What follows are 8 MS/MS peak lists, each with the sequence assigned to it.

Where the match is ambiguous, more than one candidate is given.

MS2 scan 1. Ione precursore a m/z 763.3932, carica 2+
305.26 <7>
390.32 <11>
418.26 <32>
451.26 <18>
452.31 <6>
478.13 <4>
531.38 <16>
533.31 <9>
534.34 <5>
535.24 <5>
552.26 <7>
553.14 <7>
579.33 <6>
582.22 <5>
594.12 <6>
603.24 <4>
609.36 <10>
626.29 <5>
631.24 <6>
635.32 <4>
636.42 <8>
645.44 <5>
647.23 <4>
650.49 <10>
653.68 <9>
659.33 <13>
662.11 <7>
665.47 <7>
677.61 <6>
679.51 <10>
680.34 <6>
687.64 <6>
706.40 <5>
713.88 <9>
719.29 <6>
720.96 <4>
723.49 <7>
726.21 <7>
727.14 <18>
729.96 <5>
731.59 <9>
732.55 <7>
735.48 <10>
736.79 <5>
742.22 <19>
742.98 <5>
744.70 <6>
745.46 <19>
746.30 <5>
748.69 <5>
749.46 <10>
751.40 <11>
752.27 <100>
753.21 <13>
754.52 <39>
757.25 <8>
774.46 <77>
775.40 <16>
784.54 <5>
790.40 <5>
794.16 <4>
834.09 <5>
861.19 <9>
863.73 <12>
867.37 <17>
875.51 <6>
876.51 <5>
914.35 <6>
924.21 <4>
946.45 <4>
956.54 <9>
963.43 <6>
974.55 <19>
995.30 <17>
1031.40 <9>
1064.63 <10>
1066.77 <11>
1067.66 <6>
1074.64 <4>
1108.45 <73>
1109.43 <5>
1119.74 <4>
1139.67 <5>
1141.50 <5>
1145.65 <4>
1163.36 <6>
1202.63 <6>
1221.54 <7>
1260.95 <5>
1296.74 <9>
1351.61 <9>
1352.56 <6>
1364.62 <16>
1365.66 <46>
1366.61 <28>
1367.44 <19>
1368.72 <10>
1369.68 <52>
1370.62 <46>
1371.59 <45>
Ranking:
* (tmtpro)-ILQDSLGGNC(mmts)R 99%
Error: +0.3 ppm | Intensity explained: 39% | Neutral mass: 1524.772 Da
Ion assignments:
  390.32 a(1)
  418.26 b(1)
  478.13 y(4)-NH3
  531.38 b(2)
  552.26 y(5)
  647.23 y(6)-H2O
  659.33 b(3)
  752.27 y(7)
  753.21 y(7) isotope
  754.52 precursor-H2O++
  774.46 b(4)
  775.40 b(4) isotope
  867.37 y(8)
  956.54 b(6)-H2O
  974.55 b(6)
  995.30 y(9)
  1108.45 y(10)
  1109.43 y(10) isotope
  1202.63 b(9)
  1351.61 b(10)
  1352.56 b(10) isotope

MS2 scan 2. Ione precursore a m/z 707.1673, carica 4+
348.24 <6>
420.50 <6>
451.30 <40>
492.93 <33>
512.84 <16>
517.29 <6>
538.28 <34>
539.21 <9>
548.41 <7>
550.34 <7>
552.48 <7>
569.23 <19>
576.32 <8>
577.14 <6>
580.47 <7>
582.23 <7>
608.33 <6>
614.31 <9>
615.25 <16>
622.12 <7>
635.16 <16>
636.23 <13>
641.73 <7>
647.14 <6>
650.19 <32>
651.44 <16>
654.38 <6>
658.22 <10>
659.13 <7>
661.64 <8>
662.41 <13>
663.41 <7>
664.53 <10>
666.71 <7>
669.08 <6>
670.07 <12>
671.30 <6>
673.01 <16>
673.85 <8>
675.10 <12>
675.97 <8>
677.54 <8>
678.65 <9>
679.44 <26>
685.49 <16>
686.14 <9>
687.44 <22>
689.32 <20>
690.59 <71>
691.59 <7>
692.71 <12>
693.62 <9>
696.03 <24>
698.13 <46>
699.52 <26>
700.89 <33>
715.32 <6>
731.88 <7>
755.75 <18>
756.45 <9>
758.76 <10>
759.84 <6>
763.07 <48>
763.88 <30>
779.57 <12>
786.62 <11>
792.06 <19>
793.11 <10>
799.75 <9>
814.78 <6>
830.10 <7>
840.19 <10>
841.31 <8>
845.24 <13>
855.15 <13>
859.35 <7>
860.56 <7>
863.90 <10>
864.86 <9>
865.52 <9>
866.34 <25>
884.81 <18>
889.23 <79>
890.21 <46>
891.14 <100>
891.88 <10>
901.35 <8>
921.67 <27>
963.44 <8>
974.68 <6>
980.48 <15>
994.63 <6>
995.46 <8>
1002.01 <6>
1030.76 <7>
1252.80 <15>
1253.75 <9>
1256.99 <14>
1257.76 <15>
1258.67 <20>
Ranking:
* (tmtpro)-SK(tmtpro)AELMEISEDK(tmtpro)TK(tmtpro) 99%
Error: +1.4 ppm | Intensity explained: 19% | From protein: Lupus La protein (SSB, P05455) | Neutral mass: 2824.640 Da
Ion assignments:
  451.30 y(1)
  492.93 y(3)++
  512.84 b(4)++
  552.48 y(2)
  635.16 b(6)++
  690.59 b(7)-H2O++
  699.52 b(7)++
  779.57 y(8)++
  799.75 b(9)++
  845.24 y(9)++
  855.15 b(10)-H2O++
  863.90 b(10)++
  921.67 b(11)++

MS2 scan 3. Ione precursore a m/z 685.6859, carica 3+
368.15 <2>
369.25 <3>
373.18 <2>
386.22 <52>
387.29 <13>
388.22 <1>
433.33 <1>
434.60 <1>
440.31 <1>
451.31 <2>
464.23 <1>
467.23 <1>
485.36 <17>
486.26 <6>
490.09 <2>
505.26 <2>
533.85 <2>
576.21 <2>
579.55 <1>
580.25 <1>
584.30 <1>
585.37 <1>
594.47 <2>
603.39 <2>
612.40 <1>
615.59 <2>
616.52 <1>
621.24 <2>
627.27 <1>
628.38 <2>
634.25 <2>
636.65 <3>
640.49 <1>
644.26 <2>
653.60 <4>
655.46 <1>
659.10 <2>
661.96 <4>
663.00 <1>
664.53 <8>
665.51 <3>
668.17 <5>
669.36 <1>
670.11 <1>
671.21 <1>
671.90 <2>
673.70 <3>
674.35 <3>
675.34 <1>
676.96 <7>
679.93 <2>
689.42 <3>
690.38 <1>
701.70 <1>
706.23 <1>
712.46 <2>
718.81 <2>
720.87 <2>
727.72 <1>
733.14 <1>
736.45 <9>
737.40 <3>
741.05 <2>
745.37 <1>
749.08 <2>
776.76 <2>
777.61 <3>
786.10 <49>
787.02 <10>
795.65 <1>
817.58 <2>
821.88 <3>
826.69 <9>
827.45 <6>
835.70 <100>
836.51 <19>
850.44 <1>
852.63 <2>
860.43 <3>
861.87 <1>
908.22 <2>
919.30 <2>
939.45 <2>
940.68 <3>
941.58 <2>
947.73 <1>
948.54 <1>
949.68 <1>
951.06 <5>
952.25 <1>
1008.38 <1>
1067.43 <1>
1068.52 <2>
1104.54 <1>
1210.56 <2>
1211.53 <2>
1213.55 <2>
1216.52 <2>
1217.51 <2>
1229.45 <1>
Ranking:
* (tmtpro)-AASQSTTDYNQVVPNR 99%
Error: +0.3 ppm | Intensity explained: 56% | From protein: Rho GTPase-activating protein 21 (ARHGAP21, Q5T5U3) | Neutral mass: 2054.036 Da
Ion assignments:
  368.15 y(3)-H2O
  369.25 y(3)-NH3
  386.22 y(3)
  387.29 y(3) isotope
  485.36 y(4)
  486.26 y(4) isotope
  603.39 y(10)++
  712.46 y(6)
  736.45 b(11)++
  786.10 b(12)++
  826.69 b(13)-H2O++ or y(7)
  835.70 b(13)++

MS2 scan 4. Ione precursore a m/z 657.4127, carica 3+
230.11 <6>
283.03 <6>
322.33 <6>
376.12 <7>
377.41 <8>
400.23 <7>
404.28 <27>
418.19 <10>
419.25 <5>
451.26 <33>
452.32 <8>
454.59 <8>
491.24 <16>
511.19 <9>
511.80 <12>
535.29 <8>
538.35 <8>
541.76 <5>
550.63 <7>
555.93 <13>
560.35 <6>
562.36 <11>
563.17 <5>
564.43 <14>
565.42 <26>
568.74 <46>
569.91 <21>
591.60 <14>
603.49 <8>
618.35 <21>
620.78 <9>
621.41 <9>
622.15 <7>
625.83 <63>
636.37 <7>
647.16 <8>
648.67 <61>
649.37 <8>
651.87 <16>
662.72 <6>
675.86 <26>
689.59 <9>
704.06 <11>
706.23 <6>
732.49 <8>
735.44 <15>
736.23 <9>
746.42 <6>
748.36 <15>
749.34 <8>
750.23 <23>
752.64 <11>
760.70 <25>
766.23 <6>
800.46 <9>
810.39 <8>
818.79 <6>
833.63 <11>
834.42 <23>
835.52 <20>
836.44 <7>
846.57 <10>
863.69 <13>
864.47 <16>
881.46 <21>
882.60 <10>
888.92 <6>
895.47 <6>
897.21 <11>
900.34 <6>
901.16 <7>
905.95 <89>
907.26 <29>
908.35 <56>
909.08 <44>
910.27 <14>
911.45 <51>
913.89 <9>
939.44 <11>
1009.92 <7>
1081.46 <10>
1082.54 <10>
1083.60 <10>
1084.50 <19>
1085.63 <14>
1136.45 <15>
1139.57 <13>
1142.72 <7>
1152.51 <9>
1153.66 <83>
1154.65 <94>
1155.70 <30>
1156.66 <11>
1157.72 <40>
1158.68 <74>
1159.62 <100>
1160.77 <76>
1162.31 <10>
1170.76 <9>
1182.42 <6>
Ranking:
* (tmtpro)-K(tmtpro)AVNDVNGLK(tmtpro) 90%
Error: +1.1 ppm | Intensity explained: 12% | From protein: Probable rRNA-processing protein EBP2 (EBNA1BP2, Q99848) | Neutral mass: 1969.216 Da
Ion assignments:
  418.19 y(5)++
  451.26 y(1)
  452.32 y(1) isotope
  564.43 y(2)
  568.74 b(5)++
  618.35 b(6)++
  621.41 y(3)
  704.06 b(8)++
  735.44 y(4)
  760.70 b(9)++
  834.42 y(5)
  1136.45 b(5)

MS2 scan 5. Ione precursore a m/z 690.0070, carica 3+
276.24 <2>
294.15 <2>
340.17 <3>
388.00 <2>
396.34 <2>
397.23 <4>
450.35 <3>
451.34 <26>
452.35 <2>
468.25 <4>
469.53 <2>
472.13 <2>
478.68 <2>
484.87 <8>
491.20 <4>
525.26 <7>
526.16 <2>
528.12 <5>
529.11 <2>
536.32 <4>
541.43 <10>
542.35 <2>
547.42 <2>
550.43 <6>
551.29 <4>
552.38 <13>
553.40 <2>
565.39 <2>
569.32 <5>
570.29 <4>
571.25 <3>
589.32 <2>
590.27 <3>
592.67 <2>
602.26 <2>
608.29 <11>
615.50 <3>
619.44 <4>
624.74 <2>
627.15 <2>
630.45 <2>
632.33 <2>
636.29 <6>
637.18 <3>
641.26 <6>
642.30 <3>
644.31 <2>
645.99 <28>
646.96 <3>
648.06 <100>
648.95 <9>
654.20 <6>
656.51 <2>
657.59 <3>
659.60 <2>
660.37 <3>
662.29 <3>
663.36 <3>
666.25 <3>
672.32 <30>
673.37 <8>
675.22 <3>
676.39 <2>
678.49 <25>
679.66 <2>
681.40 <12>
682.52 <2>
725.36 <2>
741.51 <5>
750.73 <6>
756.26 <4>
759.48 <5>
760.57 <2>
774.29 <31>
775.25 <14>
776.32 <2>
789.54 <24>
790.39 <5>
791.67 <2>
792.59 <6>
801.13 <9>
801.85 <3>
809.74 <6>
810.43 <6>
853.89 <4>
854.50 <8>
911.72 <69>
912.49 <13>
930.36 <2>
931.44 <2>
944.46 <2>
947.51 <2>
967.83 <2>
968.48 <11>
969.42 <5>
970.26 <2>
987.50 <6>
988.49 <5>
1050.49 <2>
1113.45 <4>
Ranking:
* (tmtpro)-EIYEELGRPGEEDLD 99%
Error: +1.1 ppm | Intensity explained: 39% | From protein: Zinc finger MYM-type protein 3 (ZMYM3, Q14202) | Neutral mass: 2066.999 Da
Ion assignments:
  491.20 y(4)
  541.43 b(6)++
  648.06 b(8)++
  774.29 y(7)
  775.25 y(7) isotope
  789.54 b(11)++
  911.72 b(13)++
  930.36 y(8)
  968.48 b(5)
  969.42 b(5) isotope
  987.50 y(9)

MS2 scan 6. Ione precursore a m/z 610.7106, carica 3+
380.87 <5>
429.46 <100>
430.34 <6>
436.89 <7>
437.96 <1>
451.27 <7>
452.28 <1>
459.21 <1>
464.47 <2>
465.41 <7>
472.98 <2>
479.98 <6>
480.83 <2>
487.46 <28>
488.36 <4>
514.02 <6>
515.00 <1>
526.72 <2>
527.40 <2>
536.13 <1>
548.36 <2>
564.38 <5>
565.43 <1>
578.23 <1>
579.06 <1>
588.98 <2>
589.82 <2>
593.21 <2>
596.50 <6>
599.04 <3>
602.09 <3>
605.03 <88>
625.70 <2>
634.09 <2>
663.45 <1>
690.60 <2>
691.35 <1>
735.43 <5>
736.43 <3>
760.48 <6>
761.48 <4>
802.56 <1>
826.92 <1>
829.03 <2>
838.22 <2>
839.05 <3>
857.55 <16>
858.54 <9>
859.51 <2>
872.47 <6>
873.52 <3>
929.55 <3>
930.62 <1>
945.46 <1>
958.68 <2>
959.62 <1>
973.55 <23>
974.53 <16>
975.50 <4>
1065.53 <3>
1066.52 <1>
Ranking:
* (tmtpro)-SLVMHTPPVLK(tmtpro) 99%
Error: +0.3 ppm | Intensity explained: 78% | From protein: Proliferation marker protein Ki-67 (MKI67, P46013) | Neutral mass: 1829.110 Da
Ion assignments:
  380.87 y(4)++
  429.46 y(5)++
  451.27 y(1)
  452.28 y(1) isotope
  479.98 y(6)++
  487.46 b(6)++
  548.36 y(7)++
  564.38 y(2)
  565.43 y(2) isotope
  605.03 precursor-H2O+++
  690.60 b(10)++
  735.43 b(4)
  736.43 b(4) isotope
  760.48 y(4)
  761.48 y(4) isotope
  857.55 y(5)
  858.54 y(5) isotope
  872.47 b(5)
  873.52 b(5) isotope
  958.68 y(6)
  959.62 y(6) isotope
  973.55 b(6)
  974.53 b(6) isotope

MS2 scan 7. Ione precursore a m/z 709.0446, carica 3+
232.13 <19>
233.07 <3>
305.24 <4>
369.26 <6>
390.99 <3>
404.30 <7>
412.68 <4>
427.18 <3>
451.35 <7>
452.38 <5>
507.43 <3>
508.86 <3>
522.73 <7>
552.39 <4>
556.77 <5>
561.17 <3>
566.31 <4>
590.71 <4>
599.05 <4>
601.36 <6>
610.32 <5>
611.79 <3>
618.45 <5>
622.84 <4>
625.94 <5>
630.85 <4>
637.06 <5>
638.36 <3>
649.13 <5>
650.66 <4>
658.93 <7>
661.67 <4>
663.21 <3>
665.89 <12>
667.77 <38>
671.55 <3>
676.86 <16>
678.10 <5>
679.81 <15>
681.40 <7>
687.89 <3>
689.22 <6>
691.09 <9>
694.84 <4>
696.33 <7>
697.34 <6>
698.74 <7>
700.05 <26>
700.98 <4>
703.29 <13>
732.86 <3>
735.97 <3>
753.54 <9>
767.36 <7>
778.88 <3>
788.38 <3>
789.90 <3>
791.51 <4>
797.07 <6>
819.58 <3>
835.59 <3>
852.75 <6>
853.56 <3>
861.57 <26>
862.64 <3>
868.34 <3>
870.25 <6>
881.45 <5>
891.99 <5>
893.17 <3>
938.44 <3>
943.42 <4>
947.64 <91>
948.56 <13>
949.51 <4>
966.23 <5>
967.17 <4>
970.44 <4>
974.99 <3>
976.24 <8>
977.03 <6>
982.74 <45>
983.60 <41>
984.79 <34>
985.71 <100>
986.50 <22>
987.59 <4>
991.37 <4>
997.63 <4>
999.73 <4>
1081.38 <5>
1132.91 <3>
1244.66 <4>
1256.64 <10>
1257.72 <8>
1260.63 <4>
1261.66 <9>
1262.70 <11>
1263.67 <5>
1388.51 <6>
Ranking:
* (tmtpro)-K(tmtpro)SGYSLNFSEGDGR 99%
Error: +1.1 ppm | Intensity explained: 23% | From protein: Bromodomain adjacent to zinc finger domain protein 2A (BAZ2A, Q9UIF9) | Neutral mass: 2124.112 Da
Ion assignments:
  232.13 y(2)
  404.30 y(4)
  679.81 b(7)++
  694.84 y(13)++
  703.29 precursor-H2O+++
  753.54 b(8)++
  767.36 y(7)
  861.57 b(10)++
  947.64 b(12)++
  976.24 b(13)++
  1081.38 y(10)
  1388.51 y(13)

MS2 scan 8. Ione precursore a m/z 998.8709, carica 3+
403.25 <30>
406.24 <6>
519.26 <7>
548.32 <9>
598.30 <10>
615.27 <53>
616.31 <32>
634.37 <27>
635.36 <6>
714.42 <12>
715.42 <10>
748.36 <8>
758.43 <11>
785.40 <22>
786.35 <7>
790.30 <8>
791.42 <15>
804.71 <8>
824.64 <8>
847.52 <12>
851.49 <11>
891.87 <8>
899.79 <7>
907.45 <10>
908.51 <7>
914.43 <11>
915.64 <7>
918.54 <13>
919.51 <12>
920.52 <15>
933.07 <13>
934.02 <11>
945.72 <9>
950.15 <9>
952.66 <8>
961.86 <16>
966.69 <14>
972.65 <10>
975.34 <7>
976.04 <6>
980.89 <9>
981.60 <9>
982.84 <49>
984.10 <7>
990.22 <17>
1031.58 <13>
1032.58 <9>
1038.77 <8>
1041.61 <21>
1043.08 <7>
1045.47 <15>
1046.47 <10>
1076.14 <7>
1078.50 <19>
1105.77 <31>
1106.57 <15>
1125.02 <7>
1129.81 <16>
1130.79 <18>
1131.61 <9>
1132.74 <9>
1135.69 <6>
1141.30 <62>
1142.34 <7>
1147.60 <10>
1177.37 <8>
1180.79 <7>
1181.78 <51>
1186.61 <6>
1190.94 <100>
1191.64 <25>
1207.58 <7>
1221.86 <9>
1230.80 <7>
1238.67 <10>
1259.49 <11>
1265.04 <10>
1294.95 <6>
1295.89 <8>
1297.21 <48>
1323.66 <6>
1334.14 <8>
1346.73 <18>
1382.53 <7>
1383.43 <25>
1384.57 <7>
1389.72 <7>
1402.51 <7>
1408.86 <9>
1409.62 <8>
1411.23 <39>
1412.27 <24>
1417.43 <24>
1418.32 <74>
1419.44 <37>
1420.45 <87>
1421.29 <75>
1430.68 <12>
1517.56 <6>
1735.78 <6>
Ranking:
* (tmtpro)-TLDNVAIVEEEK(tmtpro)MEAVPDVER 99%
Error: +1.1 ppm | Intensity explained: 37% | From protein: (E3-independent) E2 ubiquitin-conjugating enzyme (UBE2O, Q9C0C9) | Neutral mass: 2993.591 Da
Ion assignments:
  403.25 y(3)
  406.24 b(1)
  519.26 b(2)
  598.30 y(5)-NH3
  615.27 y(5)
  634.37 b(3)
  635.36 b(3) isotope
  714.42 y(6)
  748.36 b(4)
  785.40 y(7)
  786.35 y(7) isotope
  847.52 b(5)
  914.43 y(8)
  918.54 b(6)
  933.07 y(13)++
  966.69 b(12)-H2O++
  976.04 b(12)++
  982.84 y(14)++
  1031.58 b(7)
  1032.58 b(7) isotope
  1045.47 y(9)
  1046.47 y(9) isotope
  1105.77 b(14)++
  1130.79 b(8)
  1131.61 b(8) isotope
  1141.30 b(15)++
  1190.94 b(16)++
  1238.67 y(19)++
  1411.23 b(20)++
  1735.78 y(12)

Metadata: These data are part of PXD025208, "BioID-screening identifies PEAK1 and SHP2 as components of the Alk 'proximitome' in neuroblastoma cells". Organism of origin: Homo sapiens. Conditions of this sample: strain: neuroblastoma cell line expressing inducible ALK-BirA*; material: cells; extract: streptavidin pull-down of biotinylated proteins. Proteins were cut into peptides with trypsin. Mass spectrometer: Orbitrap Fusion Lumos. Fragmentation method: CID. Fragments were measured at unit resolution, so match them within 0.5 m/z.